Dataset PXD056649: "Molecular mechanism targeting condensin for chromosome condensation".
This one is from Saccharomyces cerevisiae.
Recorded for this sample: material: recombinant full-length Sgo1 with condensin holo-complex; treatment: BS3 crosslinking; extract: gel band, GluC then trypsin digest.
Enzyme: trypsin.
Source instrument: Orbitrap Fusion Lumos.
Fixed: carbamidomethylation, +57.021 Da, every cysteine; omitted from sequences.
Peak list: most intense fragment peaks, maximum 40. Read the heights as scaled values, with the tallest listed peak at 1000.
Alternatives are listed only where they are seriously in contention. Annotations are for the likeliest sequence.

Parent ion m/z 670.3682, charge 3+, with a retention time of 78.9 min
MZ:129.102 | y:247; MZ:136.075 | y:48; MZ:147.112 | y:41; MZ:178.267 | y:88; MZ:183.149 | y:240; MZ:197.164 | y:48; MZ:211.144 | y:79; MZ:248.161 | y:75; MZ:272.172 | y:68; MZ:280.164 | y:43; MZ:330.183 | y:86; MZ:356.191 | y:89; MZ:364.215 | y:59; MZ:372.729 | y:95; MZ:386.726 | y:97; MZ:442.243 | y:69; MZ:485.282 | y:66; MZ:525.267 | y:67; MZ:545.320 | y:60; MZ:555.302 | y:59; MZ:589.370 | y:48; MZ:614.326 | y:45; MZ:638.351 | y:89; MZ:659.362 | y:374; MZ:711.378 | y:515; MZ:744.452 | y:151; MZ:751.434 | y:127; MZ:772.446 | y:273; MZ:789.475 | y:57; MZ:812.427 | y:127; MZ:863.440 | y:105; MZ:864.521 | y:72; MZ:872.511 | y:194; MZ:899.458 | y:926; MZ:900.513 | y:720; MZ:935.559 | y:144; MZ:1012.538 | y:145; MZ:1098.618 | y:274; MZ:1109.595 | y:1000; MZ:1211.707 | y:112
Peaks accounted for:
272.172 → y2
485.282 → y4
614.326 → y5
711.378 → y6
356.191 → y6^2
812.427 → y7
899.458 → y8
1012.538 → y9
1109.595 → y10
555.302 → y10^2
545.320 → b4
659.362 → b5
330.183 → b5^2
772.446 → b6
386.726 → b6^2
900.513 → b7
442.243 → b7-NH3^2
744.452 → a6
872.511 → a7
183.149 → int(PI-CO)
211.144 → int(PI)
Interpretation: LRQFNLQPISTPENVPR
Match confidence: firm
Modified residues: none
Formula: C89H145N27O26
Share of listed intensity explained: 75%
Protein: Structural maintenance of chromosomes protein 4 (SMC4, Q12267)
Precursor neutral mass: 2008.083 Da
Stretches of unproven order: L1-F4, N14-V15, P16-R17